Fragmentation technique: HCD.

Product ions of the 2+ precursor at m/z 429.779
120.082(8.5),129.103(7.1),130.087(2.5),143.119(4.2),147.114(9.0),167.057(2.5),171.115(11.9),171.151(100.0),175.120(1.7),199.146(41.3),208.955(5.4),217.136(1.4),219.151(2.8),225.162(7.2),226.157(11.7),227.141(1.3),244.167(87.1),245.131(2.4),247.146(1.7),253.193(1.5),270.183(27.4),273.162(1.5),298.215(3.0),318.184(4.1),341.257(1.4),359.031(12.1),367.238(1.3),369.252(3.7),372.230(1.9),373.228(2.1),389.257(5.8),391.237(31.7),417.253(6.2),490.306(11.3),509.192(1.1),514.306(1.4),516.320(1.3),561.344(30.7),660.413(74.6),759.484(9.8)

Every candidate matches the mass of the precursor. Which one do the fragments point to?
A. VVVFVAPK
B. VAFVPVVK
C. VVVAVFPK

It is C, VVVAVFPK.

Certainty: very high
Peak identities: 120.082: Imm-F; 129.103: y1-18; 130.087: y1-17; 143.119: VA-28 internal; 147.114: y1; 171.115: VA internal; 171.151: a2; 199.146: b2; 217.136: FP-28 internal; 219.151: VF-28 internal; 226.157: y2-18; 227.141: y2-17; 244.167: y2; 245.131: FP internal; 247.146: VF internal; 270.183: VVA internal; 298.215: b3; 318.184: AVF internal; 341.257: a4; 369.252: b4; 373.228: y3-18; 391.237: y3; 417.253: VAVF internal; 490.306: y4; 561.344: y5; 660.413: y6; 759.484: y7